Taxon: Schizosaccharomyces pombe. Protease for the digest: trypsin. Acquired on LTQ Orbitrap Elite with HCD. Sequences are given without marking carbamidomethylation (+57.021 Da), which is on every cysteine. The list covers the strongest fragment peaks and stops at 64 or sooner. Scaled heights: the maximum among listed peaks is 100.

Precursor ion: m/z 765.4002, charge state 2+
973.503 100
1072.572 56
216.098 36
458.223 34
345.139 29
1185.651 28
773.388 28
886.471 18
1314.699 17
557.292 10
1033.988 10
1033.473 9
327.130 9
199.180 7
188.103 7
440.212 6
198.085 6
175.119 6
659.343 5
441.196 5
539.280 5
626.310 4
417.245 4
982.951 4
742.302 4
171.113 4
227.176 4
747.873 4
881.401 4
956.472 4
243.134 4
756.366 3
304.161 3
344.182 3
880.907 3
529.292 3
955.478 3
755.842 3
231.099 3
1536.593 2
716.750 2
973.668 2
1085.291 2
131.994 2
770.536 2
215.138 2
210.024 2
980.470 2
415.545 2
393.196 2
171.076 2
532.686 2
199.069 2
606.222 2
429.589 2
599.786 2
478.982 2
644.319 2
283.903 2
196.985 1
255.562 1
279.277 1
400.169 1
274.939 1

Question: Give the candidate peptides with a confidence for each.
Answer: NTELVSLNNQLER, almost certain, 99%

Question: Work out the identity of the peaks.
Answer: 175.119 -> y1; 304.161 -> y2; 417.245 -> y3; 659.343 -> y5; 773.388 -> y6; 886.471 -> y7; 973.503 -> y8; 1072.572 -> y9; 1185.651 -> y10; 1314.699 -> y11; 216.098 -> b2; 345.139 -> b3; 458.223 -> b4; 557.292 -> b5; 644.319 -> b6; 756.366 -> y6-NH3; 956.472 -> y8-NH3; 198.085 -> b2-H2O; 199.069 -> b2-NH3; 327.130 -> b3-H2O; 440.212 -> b4-H2O; 441.196 -> b4-NH3; 539.280 -> b5-H2O; 626.310 -> b6-H2O; 188.103 -> a2; 215.138 -> internal-EL-CO; 231.099 -> internal-TE; 243.134 -> internal-EL; 344.182 -> internal-TEL

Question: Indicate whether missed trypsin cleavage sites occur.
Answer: It has none.

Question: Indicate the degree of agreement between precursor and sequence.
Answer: From the calculated m/z, 765.3995, an error of +0.9 ppm follows.

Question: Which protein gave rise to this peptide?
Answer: Probable Rho-type GTPase-activating protein 4 (rga4, O74360), residues 578 to 590.

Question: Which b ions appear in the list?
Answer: b2, b3, b4, b5 and b6.